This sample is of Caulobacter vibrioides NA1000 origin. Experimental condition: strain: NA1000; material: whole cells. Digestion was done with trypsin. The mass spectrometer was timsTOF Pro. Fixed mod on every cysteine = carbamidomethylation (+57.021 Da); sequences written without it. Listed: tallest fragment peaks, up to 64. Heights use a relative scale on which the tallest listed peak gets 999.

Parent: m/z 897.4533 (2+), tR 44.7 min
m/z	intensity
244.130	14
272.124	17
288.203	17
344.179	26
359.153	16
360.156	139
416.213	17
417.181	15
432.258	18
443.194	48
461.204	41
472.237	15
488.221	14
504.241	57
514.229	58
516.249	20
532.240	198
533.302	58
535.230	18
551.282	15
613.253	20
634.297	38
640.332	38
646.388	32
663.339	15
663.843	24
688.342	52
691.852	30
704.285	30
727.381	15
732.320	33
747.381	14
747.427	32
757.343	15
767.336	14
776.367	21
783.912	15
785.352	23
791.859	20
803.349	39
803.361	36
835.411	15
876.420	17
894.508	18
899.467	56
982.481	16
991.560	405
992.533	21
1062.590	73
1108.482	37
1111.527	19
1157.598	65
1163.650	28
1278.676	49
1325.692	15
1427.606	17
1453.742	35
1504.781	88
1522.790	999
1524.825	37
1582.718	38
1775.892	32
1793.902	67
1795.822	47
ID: N[Deamidated]GVPFDTAPFTITSGIR
Chance of being right: 95%
Next best: none found
Monoisotopic mass: 1792.8996 Da
Precursor mass error: -4.2 ppm
Share of listed intensity explained: 68%
Backbone bonds with an ion: 11 of 16
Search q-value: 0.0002
Protein's organism: Caulobacter vibrioides
Neutral mass: 1792.892 Da
Order not shown by the fragments: N1-V3, P4-F5, S14-G15, I16-R17
What each peak is: 244.130 a3 | 272.124 b3 | 288.203 y2 | 360.156 PFD internal | 432.258 y4 | 461.204 PFDT internal | 516.249 b5 | 532.240 PFDTA internal | 533.302 y5 | 613.253 b6-H2O | 646.388 y6 | 732.320 b7 | 747.427 y7 | 785.352 b8-H2O | 803.361 b8 | 894.508 y8 | 991.560 y9 | 1062.590 y10 | 1163.650 y11 | 1278.676 y12 | 1504.781 y14-H2O | 1522.790 y14 | 1793.902 parent